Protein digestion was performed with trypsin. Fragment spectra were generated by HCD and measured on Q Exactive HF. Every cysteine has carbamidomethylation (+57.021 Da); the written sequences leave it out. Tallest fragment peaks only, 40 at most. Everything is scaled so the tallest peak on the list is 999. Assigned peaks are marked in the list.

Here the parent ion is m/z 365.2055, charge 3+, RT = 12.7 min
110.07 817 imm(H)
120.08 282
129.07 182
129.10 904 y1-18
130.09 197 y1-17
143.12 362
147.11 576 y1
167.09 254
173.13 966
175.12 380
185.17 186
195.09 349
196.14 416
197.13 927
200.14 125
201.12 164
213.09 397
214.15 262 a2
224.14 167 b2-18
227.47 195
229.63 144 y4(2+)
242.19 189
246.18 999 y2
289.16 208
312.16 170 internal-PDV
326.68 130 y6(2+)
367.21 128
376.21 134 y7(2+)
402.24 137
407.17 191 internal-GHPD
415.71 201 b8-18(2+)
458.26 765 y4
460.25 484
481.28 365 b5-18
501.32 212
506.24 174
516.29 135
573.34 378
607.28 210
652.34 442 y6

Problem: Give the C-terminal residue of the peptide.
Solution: Lysine, K.

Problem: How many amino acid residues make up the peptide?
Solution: 10 residues in total.

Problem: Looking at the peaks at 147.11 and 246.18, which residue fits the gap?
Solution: Peak-to-peak difference 99.07; matches valine (V), residue mass 99.07.

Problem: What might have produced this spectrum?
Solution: QITVGHPDVK
P(correct): 99%

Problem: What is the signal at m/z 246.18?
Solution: Ion: y2. m/z: 246.18. Corresponds to the last 2 residues (VK), charge 1+.

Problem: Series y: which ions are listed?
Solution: y1, y2, y4, y6 and y7.

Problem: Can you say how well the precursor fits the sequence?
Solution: The calculated m/z is 365.2049, so the error is +1.7 ppm.

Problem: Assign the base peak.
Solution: The ion at m/z 246.18 is y2, corresponding to the last 2 residues (VK), charge 1+.